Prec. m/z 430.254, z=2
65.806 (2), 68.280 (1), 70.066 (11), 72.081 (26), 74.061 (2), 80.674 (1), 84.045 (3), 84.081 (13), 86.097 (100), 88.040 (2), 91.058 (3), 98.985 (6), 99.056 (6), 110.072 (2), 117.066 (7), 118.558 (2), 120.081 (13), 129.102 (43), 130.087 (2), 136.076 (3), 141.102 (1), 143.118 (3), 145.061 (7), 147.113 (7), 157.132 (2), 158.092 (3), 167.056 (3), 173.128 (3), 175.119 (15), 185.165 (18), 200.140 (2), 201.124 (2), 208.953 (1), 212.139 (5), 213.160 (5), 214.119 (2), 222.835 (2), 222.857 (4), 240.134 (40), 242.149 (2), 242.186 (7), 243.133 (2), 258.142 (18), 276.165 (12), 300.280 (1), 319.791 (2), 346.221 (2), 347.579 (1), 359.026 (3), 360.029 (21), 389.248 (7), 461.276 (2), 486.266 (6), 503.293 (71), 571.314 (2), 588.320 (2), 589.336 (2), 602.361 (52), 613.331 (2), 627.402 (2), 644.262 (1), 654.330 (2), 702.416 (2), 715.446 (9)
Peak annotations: {"175.119": "y1 +R", "276.165": "y2 +T", "389.248": "y3 +L", "503.293": "y4 +N", "602.361": "y5 +V", "715.446": "y6 +L", "145.061": "b2 +GS", "258.142": "b3 +L", "158.092": "y1-NH3", "486.266": "y4-NH3", "240.134": "b3-H2O", "117.066": "a2", "173.128": "SL-CO internal", "185.165": "LV-CO internal", "201.124": "SL internal", "213.160": "LV internal", "214.119": "VN internal", "72.081": "imm V", "74.061": "imm T", "86.097": "imm L/I"}
Suggested sequence: GSLVNLTR
ID confidence: confident, 99%
Competing matches: none found
Modifications: none
Molecular formula: C36H66N12O12
Calculated monoisotopic mass: 858.4923 Da
Explained intensity: 67%
Bond coverage: 6 of 7
Precursor neutral mass: 858.493 Da

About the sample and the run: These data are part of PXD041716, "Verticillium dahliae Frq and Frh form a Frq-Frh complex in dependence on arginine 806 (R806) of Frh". Sample organism: Verticillium dahliae JR2. Sample conditions: strain: JR2; material: mycelium; medium: simulated xylem medium; time: 2 days; extract: GFP pull-down eluate. Enzyme: trypsin. Spectra were acquired on Q Exactive HF. Charge deconvolution was applied to those fragments whose charge was readable.